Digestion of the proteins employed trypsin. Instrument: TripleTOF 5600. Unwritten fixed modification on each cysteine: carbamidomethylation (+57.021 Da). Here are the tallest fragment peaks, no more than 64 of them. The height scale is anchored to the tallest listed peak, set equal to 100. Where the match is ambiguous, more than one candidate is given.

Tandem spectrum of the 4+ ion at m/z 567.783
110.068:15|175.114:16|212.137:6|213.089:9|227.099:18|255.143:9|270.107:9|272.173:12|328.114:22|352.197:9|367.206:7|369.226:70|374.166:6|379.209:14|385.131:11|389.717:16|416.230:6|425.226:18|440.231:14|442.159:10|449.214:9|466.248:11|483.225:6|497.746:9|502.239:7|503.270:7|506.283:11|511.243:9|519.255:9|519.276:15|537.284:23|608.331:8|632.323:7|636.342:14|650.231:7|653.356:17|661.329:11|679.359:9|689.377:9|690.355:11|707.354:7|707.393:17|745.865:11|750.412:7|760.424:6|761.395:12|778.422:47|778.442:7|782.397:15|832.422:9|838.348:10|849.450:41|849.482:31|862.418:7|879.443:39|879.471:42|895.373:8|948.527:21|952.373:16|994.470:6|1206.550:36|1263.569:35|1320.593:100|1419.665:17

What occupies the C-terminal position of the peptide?
R (arginine).

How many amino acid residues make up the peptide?
22 residues.

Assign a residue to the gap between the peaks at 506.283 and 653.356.
Measured gap 147.073 versus residue mass 147.068: a match to phenylalanine (F).

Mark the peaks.
imm H 110.068 | y1 175.114 | int PD 213.089 | int PE 227.099 | y2-NH3 255.143 | int GPD 270.107 | y2 272.173 | int PDD 328.114 | y3-NH3 352.197 | y3 369.226 | int PEF 374.166 | b3 379.209 | int GPDD 385.131 | b8^2+ 389.717 | b9-H2O^2+ 416.230 | b9^2+ 425.226 | y7^2+ 440.231 | b4-NH3 449.214 | b4 466.248 | y8^2+ 497.746 | b11^2+ 503.270 | y4 506.283 | b5-H2O 519.276 | b5 537.284 | b6 636.342 | y5 653.356 | b7-H2O 689.377 | b7-NH3 690.355 | b7 707.393 | y14^2+ 745.865 | b8-H2O 760.424 | b8-NH3 761.395 | b8 778.422 | y6 782.397 | b9-NH3 832.422 | b9 849.450 | y7-NH3 862.418 | y7 879.443 | b10 948.527 | y8 994.470 | y10 1206.550 | y11 1263.569 | y12 1320.593 | y13 1419.665

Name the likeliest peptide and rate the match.
* QLHSAVAAAVGGPDDPEFHPPR - almost certain

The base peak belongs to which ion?
m/z: 1320.593 | Ion: y12 | Description: the last 12 residues (GGPDDPEFHPPR), charge 1+

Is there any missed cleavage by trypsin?
None were missed.